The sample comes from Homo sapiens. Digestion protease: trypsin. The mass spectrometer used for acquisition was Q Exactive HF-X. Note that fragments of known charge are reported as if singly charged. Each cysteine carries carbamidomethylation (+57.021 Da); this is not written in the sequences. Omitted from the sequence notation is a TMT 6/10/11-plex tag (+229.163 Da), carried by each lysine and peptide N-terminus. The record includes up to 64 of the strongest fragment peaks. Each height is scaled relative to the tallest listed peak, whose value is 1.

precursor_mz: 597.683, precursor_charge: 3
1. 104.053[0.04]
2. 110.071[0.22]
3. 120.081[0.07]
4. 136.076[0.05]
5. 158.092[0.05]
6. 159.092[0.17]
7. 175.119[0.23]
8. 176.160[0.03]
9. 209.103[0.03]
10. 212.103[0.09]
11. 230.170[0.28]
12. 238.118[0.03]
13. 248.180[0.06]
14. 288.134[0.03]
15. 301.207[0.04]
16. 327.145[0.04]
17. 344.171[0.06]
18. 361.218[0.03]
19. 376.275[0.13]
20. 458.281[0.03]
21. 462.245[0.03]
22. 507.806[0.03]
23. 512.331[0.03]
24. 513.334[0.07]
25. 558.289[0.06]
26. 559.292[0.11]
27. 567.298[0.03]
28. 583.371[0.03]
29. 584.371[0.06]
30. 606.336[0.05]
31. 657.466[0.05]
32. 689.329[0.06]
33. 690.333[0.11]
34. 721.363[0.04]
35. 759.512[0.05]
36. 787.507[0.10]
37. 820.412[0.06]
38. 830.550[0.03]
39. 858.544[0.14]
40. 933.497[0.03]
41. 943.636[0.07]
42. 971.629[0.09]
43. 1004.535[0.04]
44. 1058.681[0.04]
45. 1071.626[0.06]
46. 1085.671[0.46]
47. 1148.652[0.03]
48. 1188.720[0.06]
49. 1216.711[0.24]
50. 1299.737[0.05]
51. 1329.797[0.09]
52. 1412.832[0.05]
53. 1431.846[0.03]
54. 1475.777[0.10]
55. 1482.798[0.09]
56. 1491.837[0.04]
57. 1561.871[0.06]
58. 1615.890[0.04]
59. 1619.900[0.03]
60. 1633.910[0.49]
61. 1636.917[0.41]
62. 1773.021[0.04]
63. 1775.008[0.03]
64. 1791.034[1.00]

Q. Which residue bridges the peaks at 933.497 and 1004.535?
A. Difference 71.038, in line with alanine (A) (residue mass 71.037).

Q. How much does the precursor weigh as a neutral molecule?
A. The calculation (m/z − 1.00728) × 3 returns 1790.027 Da.

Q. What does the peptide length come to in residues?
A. 11 amino acid residues.

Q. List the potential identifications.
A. AKEALNMLTWR
Assignment confidence: 99%

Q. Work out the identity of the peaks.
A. 175.12: y1, 462.25: y3, 820.41: y6, 933.50: y7, 1004.54: y8, 567.30: y9^2, 301.21: b1, 787.51: b3, 858.54: b4, 971.63: b5, 1085.67: b6, 1216.71: b7, 1329.80: b8, 158.09: y1-NH3, 344.17: y2-NH3, 558.29: y9-H2O^2, 1412.83: b9-H2O, 759.51: a3, 830.55: a4, 943.64: a5, 1188.72: a7, 1791.03: prec, 104.05: M immonium, 159.09: W immonium, 230.17: cleaved tag

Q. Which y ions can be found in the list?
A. y1, y3, y6, y7, y8 and y9.